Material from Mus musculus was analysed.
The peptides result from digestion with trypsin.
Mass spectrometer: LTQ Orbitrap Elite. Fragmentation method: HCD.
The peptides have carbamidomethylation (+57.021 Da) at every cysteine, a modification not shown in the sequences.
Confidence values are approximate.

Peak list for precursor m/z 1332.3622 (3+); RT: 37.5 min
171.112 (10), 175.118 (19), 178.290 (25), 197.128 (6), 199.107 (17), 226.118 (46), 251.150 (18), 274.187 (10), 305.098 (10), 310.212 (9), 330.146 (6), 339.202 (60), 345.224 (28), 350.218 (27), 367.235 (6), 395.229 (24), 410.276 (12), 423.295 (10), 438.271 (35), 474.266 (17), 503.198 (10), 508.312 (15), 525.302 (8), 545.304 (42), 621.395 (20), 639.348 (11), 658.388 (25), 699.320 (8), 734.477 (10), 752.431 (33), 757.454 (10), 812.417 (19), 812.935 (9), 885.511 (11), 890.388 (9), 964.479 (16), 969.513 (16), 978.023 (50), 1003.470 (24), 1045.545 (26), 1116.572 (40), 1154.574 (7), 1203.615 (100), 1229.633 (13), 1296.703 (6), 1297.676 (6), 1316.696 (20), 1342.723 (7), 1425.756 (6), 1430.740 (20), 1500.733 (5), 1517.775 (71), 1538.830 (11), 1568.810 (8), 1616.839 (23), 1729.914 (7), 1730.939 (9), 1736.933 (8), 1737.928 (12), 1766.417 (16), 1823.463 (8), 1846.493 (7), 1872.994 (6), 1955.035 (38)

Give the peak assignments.
y1: 175.118
y2: 274.187
y3: 345.224
y4: 474.266
y5: 545.304
y6: 658.388
y7: 757.454
y8: 885.511
y9: 1045.545
y10: 1116.572
y11: 1203.615
y12: 1316.696
y13: 1430.740
y14: 1517.775
y15: 1616.839
y16: 1729.914
y18: 1955.035
y18++: 978.023
b2: 305.098
b4: 503.198
b6: 699.320
b14: 1568.810
b18++: 964.479
y14-NH3: 1500.733
y18-NH3++: 969.513
y33-H2O++: 1737.928
b11-H2O++: 639.348
int GI: 171.112
int PV: 197.128
int PT: 199.107
int PQ: 226.118
int PVI: 310.212
int MPT: 330.146
int IPQ: 339.202
int PTPV: 395.229
int PVIL: 423.295
int PQLV: 438.271
int PTPVI: 508.312
int PQLVS: 525.302
int PTPVIL: 621.395

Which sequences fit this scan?
[Acetyl]-MMPTPVILLKEGTDSSQGIPQLVSNISACQVIAEAVR (almost certain)

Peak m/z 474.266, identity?
The ion observed at m/z 474.266 is y4. It represents the last 4 residues (EAVR), charge 1+.

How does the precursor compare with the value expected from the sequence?
Error +1.8 ppm vs. calculated m/z 1332.3599.

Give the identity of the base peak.
Ion y11 is the peak at m/z 1203.615: the last 11 residues (SACQVIAEAVR), charge 1+.

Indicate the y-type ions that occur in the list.
y1, y2, y3, y4, y5, y6, y7, y8, y9, y10, y11, y12, y13, y14, y15, y16 and y18.